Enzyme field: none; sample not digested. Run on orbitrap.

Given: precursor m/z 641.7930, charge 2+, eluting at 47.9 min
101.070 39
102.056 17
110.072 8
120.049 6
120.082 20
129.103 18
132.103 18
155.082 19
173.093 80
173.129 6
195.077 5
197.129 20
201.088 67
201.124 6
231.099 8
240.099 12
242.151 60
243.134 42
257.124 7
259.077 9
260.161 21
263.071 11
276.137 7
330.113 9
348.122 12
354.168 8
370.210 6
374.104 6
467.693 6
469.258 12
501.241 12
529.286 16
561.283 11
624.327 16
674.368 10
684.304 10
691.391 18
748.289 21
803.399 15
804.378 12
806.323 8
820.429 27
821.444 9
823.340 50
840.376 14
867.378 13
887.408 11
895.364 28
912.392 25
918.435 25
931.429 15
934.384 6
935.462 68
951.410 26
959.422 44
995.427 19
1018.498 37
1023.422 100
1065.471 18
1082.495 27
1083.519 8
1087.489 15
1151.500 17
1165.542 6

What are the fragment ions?
y1+ = 132.10 | y2+ = 260.16 | y5+ = 691.39 | y6+ = 820.43 | y7+ = 935.46 | y8+ = 1082.50 | b2+ = 201.09 | b3+ = 348.12 | b6+ = 748.29 | b7+ = 895.36 | b8+ = 1023.42 | y2-H2O+ = 242.15 | y2-NH3+ = 243.13 | y3-H2O+ = 370.21 | y5-NH3+ = 674.37 | y6-NH3+ = 803.40 | y7-NH3+ = 918.44 | y8-CH4SO+ = 1018.50 | y8-NH3+ = 1065.47 | b3-H2O+ = 330.11 | b8-CH4SO+ = 959.42 | b9-CH4SO+ = 1087.49 | a2+ = 173.09 | a8+ = 995.43 | int QQ = 257.12 | int M(+15.99)D = 263.07 | int FQ = 276.14 | int ERFQ = 561.28 | imm. Q = 101.07 | imm. E = 102.06 | imm. F = 120.08

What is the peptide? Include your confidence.
1. AEM(+15.99)DERFQQI 99%

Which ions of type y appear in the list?
y1, y2, y5, y6, y7 and y8.

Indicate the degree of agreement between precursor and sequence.
The error is +4.3 ppm, given a calculated m/z of 641.7903.